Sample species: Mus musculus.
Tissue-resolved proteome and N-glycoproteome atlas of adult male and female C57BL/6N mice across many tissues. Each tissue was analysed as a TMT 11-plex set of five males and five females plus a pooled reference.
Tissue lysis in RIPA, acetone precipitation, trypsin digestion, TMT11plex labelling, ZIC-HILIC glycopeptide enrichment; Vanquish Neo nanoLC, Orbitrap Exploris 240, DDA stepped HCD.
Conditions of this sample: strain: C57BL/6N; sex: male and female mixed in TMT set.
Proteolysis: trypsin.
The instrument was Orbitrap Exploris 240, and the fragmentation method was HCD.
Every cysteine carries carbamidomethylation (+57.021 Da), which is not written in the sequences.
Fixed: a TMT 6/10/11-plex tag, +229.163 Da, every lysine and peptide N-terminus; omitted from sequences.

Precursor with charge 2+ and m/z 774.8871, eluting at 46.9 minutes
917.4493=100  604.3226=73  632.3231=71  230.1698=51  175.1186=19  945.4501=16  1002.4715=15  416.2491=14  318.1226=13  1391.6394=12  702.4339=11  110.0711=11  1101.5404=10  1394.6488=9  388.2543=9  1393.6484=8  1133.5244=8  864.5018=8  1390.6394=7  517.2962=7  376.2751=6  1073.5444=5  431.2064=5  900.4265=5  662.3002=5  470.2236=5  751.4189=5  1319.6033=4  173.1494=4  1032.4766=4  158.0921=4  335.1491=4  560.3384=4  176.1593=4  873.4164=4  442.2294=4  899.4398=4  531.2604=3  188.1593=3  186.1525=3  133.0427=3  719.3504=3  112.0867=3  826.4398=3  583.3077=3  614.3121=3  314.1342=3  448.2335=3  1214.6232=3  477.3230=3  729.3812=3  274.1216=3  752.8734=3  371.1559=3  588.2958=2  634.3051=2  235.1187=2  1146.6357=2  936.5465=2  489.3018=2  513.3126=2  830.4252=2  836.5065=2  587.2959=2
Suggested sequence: WTDPTDGVICR - firm
Elemental formula: C64[13C]4H106N17[15N]O21S; Theoretical neutral mass: 1547.7605 Da; Precursor error: -0.6 ppm; Share of listed intensity explained: 78%; Backbone bonds with an ion: 10 of 10; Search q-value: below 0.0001; From protein: Sushi domain-containing protein 2 (Susd2, Q9DBX3); Protein positions: 83-93; Taxon: Mus musculus; Precursor neutral mass: 1547.760 Da; Order not shown by the fragments: none
Ion assignments:
- 175.1186: y1
- 335.1491: y2
- 448.2335: y3
- 604.3226: y5
- 719.3504: y6
- 917.4493: y8
- 1032.4766: y9
- 1133.5244: y10
- 416.2491: b1
- 517.2962: b2
- 632.3231: b3
- 729.3812: b4
- 830.4252: b5
- 945.4501: b6
- 1002.4715: b7
- 1101.5404: b8
- 1214.6232: b9
- 158.0921: y1-17
- 318.1226: y2-17
- 431.2064: y3-17
- 587.2959: y5-17
- 899.4398: y8-18
- 900.4265: y8-17
- 614.3121: b3-18
- 388.2543: a1
- 489.3018: a2
- 1073.5444: a8
- 274.1216: internal IC
- 314.1342: internal TDP
- 371.1559: internal PTDG
- 470.2236: internal PTDGV
- 583.3077: internal PTDGVI
- 112.0867: imm R-17
- 133.0427: imm C(cam)
- 230.1698: tag ion